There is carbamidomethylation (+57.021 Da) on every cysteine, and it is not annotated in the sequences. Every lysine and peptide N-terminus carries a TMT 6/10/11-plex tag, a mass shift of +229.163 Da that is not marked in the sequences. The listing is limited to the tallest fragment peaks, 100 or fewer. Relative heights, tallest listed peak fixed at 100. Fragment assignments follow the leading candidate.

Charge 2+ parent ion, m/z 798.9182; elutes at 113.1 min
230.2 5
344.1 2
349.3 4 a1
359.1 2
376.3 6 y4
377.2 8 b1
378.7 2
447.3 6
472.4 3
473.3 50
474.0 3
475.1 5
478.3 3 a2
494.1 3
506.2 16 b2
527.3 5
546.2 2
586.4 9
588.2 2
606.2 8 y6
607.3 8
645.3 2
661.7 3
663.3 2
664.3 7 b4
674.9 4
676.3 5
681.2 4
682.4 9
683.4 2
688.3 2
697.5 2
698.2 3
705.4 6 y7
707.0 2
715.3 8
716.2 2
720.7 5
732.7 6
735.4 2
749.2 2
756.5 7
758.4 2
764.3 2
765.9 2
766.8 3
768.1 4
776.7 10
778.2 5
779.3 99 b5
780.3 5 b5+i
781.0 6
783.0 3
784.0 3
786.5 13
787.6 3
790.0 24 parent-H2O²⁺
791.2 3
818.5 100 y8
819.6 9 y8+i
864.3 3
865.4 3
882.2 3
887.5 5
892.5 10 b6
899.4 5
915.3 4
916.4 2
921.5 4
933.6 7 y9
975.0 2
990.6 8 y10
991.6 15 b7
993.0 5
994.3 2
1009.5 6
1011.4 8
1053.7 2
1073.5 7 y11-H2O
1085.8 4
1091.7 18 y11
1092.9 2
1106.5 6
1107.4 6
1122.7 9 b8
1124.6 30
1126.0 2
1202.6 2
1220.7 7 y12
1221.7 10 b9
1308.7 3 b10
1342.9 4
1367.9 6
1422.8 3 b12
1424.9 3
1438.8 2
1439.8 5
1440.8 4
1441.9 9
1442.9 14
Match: FETGN(deam)LVMVSGGR - very high, 99%
Molecular formula: C66[13C]4H114N17[15N]O22S; Theoretical neutral mass: 1595.8180 Da; Intensity explained: 50%; Source protein: 40S ribosomal protein S4 (PAPYR_1724, A0ABQ8UVP0); Taxon: Paratrimastix pyriformis

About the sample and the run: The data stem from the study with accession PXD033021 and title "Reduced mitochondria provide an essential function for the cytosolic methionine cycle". Sample: Paratrimastix pyriformis. Differential centrifugation fractions (9 pellets plus cytosol); SP3 trypsin digestion; TMT10plex labelling; pooled and high-pH reversed-phase fractionated into 8 fractions; nanoLC on 50 cm EASY-Spray column, Orbitrap Fusion SPS-MS3. Recorded for this sample: material: cells; tmt channels: differential centrifugation subcellular fractions (LOPIT). Digestion was done with trypsin. Recorded with CID fragmentation (instrument: Orbitrap Fusion). Fragment masses are of low resolution, good to about 0.5 m/z.